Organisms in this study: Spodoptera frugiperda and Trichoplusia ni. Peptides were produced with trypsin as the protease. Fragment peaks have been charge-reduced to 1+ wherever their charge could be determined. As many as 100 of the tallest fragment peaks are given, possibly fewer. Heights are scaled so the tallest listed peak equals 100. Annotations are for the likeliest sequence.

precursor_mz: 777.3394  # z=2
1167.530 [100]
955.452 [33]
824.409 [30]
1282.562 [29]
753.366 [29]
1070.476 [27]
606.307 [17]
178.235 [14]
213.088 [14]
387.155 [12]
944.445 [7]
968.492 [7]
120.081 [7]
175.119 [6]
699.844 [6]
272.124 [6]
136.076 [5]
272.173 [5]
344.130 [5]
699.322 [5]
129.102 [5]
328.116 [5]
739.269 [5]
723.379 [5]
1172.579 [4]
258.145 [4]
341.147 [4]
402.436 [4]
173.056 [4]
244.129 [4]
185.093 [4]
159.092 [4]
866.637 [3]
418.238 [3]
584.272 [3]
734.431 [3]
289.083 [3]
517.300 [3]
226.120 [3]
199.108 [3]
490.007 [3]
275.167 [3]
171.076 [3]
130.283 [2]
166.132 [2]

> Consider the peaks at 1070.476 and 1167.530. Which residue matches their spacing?
With a residue mass of 97.053, proline (P) matches the gap of 97.054.

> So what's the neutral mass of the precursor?
(m/z − 1.00728) × 2 = 1552.664 Da.

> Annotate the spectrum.
120.081 immonium F
173.056 b(2)
175.119 y(1)
185.093 int. DP-CO
213.088 int. DP
244.129 a(3)
272.124 b(3)
328.116 int. DPD
344.130 int. PDM
387.155 b(4)
584.272 y(10)^2
606.307 y(5)
753.366 y(6)
824.409 y(7)
955.452 y(8)
1070.476 y(9)
1167.530 y(10)
1282.562 y(11)

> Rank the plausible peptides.
* DGVDPDMAFC[Carbamidomethyl]ASLR (secure)